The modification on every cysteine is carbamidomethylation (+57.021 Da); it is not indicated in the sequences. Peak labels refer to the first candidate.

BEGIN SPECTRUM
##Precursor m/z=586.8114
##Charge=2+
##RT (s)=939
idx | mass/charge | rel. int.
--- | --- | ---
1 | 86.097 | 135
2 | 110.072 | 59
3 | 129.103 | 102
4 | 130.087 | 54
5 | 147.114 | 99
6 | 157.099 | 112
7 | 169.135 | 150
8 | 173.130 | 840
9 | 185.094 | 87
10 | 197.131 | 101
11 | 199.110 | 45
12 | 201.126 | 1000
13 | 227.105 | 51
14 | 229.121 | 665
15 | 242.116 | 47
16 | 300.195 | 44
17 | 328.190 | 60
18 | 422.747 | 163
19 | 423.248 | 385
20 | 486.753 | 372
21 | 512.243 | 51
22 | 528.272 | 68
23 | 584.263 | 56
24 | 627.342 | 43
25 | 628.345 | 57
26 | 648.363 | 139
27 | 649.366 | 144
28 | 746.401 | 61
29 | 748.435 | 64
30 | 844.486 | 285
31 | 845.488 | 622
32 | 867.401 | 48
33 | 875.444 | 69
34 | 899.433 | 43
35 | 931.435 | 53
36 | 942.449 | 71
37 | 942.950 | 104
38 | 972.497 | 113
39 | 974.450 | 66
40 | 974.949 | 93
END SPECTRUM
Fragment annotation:
y1 147.114
y6 746.401
y7 875.444
y8 972.497
y8^2+ 486.753
b2 201.126
y1-18 129.103
y1-17 130.087
a2 173.130
PE-28 internal 199.110
PE internal 227.105
PEDEL internal 584.263
Imm-L/I 86.097
Peptide candidates:
- SLPEDELIEK (75%)
- something else (25%)

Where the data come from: The sample under study is from Saccharomyces cerevisiae. Conditions of this sample: method: nano C18 LC, Orbitrap Fusion DDA, label-free. Peptides were generated by digestion with trypsin. The data were collected using HCD fragmentation.